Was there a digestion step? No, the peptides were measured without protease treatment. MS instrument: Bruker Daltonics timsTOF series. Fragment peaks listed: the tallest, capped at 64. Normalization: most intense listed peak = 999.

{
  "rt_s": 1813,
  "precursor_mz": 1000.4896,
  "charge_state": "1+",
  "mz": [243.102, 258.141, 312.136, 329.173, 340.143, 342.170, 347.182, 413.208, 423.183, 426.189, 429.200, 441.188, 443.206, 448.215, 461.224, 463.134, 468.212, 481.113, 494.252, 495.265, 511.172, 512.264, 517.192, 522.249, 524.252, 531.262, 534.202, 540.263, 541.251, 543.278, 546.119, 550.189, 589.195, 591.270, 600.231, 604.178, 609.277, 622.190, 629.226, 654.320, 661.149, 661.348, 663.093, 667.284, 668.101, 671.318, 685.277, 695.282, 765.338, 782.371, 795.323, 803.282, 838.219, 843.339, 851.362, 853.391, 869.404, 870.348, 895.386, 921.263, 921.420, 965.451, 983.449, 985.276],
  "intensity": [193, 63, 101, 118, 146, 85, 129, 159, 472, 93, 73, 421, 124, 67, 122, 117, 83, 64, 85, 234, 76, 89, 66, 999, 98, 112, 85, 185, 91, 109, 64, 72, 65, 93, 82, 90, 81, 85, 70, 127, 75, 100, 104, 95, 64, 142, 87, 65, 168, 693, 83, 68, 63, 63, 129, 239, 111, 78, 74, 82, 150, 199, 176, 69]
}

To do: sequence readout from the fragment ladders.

Precursor m/z 1000.4896, charge 1+, neutral mass 999.482 Da.

y series from the C-terminal end, starting value H2O + H+ (19.018):
y 347.182: +328.164 = a gap (residues unknown)
y 461.224: +114.042 = N
y 661.348: +200.124 = a mass that would fit L/I + S, or T + V
Taking the last y ion from MH+ leaves 339.14 = a gap (residues unknown)

b series | from N-terminus | start H+ (1.007):
b 340.143: +339.136 = a gap (residues unknown)
b 441.188: +101.045 = T
b 540.263: +99.075 = V
b 654.320: +114.057 = N
b 782.371: +128.051 = Q
b 869.404: +87.033 = S
What remains between the final b ion and the whole peptide (MH+, less water)? 113.08 = L/I

Result: [339.136]TVNQSL, incomplete where a mass is shown. Read L as L or I.

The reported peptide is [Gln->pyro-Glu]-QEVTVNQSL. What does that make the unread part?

Gap 339.136 -> [Gln->pyro-Glu]-QEV (339.143)
Peptide mass: 999.487 Da (calculated).

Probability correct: 0.99
What each peak is:
b3	340.143
int(VNQ)	342.170
y3	347.182
b4-H2O	423.183
int(VNQS)	429.200
b4	441.188
y4-H2O	443.206
y4	461.224
a5	512.264
b5-H2O	522.249
b5	540.263
y5-NH3	543.278
b6	654.320
y6	661.348
b7-NH3	765.338
b7	782.371
b8-H2O	851.362
b8	869.404
p-NH3	983.449